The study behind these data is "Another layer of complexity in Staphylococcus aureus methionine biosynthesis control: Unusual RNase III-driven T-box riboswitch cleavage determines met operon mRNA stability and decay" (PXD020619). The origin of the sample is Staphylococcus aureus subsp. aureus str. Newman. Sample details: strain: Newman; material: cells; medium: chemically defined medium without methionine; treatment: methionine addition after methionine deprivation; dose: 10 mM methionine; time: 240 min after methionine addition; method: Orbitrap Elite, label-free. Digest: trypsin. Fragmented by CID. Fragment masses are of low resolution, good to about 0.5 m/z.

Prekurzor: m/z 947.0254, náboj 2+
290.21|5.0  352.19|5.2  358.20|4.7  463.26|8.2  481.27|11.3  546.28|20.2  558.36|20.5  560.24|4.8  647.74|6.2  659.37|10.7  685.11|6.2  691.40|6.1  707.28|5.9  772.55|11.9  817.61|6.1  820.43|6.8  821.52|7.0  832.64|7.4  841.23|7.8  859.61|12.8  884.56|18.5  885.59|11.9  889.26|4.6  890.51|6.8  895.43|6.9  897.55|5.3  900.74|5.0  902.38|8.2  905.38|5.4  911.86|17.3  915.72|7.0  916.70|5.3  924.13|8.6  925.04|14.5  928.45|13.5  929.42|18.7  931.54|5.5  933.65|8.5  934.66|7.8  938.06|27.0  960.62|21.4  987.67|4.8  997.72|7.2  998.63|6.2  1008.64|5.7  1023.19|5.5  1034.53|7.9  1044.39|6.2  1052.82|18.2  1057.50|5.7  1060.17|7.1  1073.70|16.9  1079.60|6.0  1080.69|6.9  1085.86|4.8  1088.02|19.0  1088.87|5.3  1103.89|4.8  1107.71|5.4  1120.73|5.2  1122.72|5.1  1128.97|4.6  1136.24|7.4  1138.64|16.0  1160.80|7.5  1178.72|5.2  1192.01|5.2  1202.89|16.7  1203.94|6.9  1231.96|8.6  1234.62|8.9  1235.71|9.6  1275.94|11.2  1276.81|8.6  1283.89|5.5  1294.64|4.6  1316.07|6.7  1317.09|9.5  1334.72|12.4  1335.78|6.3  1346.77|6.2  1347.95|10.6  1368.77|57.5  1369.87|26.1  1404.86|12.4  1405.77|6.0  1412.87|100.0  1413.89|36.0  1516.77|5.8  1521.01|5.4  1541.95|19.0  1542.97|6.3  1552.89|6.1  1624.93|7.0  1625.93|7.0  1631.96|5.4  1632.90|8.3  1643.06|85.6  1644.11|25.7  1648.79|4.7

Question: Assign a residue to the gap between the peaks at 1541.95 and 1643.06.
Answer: The interval measures 101.11 and matches threonine (T), residue mass 101.05.

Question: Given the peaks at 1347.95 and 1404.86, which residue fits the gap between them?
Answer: Taking the difference yields 56.91, in agreement with glycine (G), residue mass 57.02.

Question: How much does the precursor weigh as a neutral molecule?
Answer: The m/z less the proton mass (1.00728), all multiplied by 2, is 1892.036 Da.

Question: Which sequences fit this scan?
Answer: HITEPLELTSLLGNISR
Est. probability: 99%

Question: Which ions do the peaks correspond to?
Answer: 546.28 = y5 | 659.37 = y6 | 772.55 = y7 | 859.61 = y8 | 960.62 = y9 | 1073.70 = y10 | 1202.89 = y11 | 1412.87 = y13 | 1541.95 = y14 | 1643.06 = y15 | 352.19 = b3 | 481.27 = b4 | 691.40 = b6 | 820.43 = b7 | 933.65 = b8 | 1034.53 = b9 | 1234.62 = b11 | 1347.95 = b12 | 1404.86 = b13 | 1631.96 = b15 | 358.20 = y3-NH3 | 1624.93 = y15-H2O | 463.26 = b4-H2O | 915.72 = b8-H2O | 938.06 = precursor-H2O++ | 1203.94 = y11 13C | 1405.77 = b13 13C | 1413.89 = y13 13C | 1542.97 = y14 13C | 1644.11 = y15 13C

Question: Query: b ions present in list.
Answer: b3, b4, b6, b7, b8, b9, b11, b12, b13 and b15.

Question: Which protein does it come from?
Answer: Uncharacterized protein (NWMN_0663, A0A0H3KEZ6), residues 63 to 79.